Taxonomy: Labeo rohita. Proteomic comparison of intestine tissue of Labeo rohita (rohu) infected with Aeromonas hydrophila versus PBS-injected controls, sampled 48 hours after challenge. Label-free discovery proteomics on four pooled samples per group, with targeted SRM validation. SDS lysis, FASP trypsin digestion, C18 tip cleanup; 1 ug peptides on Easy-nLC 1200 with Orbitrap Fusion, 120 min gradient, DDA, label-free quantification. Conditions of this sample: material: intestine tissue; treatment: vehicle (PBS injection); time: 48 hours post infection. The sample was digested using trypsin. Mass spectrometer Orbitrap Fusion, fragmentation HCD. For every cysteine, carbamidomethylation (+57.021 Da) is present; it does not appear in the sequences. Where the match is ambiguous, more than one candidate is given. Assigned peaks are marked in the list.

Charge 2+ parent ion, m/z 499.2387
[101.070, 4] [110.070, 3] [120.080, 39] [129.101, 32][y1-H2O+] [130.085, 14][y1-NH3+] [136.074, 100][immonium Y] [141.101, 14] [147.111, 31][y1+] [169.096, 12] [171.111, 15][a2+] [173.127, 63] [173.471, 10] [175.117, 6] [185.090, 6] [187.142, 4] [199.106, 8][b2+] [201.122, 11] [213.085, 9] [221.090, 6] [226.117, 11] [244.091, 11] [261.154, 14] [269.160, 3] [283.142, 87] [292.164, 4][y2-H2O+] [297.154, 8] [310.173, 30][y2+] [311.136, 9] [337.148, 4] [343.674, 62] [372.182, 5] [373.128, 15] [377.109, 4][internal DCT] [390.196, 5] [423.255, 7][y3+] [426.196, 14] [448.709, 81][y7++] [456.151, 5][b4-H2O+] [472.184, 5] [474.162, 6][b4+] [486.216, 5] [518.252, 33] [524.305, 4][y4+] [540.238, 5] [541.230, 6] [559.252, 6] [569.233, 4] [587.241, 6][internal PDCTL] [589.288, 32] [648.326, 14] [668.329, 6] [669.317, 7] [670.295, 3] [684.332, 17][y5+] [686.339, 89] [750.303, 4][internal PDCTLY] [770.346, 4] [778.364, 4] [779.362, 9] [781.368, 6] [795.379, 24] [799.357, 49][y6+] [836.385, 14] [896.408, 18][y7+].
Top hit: TPDCTLYK (prob. 99%)
Modifications: only the fixed ones | Formula: C43H68N10O15S | Calculated mass: 996.4586 Da | Share of listed intensity explained: 38% | Bonds covered: 7 of 7 | Observed mass: 996.463 Da | Order not fixed by the main ion series: none
Probably mixed in: YFPAGAENK/2 at m/z 498.74, with 261.154 -> y2+, 311.136 -> b2+, 390.196 -> y3+, 518.252 -> y5+, 589.288 -> y6+, 686.339 -> y7+